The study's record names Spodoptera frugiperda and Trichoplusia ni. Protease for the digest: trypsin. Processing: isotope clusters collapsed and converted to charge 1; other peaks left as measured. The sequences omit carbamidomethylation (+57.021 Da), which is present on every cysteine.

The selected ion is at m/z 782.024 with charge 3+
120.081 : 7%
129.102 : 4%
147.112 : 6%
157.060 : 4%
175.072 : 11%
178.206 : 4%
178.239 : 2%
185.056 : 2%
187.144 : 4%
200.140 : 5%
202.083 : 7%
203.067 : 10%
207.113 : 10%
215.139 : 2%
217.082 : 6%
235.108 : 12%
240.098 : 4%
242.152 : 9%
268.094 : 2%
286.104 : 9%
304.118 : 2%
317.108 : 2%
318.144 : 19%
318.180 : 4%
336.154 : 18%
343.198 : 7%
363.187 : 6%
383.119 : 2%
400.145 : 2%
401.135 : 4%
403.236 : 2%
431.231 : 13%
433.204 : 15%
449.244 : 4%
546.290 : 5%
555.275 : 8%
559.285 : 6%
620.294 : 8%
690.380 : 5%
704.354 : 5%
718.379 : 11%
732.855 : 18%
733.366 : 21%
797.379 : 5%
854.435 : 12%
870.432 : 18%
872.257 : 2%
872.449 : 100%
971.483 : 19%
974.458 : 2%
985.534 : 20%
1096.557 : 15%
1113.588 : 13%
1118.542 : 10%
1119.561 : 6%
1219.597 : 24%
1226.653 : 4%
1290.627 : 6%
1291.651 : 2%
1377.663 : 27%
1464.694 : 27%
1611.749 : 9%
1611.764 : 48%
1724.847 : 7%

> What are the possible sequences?
DSTDSNIFSSATFTHLEQSEK - 99%

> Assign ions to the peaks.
[(120.081, "imm F"), (129.102, "y1-H2O"), (147.112, "y1"), (175.072, "a2"), (185.056, "b2-H2O"), (202.083, "internal SN"), (203.067, "b2"), (207.113, "internal FS-CO"), (217.082, "internal TD"), (235.108, "internal FS"), (286.104, "b3-H2O"), (304.118, "b3"), (317.108, "internal DSN"), (363.187, "y3"), (401.135, "b4-H2O"), (620.294, "y5"), (732.855, "y13^2"), (733.366, "y6"), (797.379, "y14-H2O^2"), (870.432, "y7"), (971.483, "y8"), (1118.542, "y9"), (1219.597, "y10"), (1290.627, "y11"), (1377.663, "y12"), (1464.694, "y13"), (1611.764, "y14"), (1724.847, "y15")]

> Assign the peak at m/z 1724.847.
m/z 1724.847, ion y15, the last 15 residues (IFSSATFTHLEQSEK), charge 1+.

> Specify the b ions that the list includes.
b2 and b3.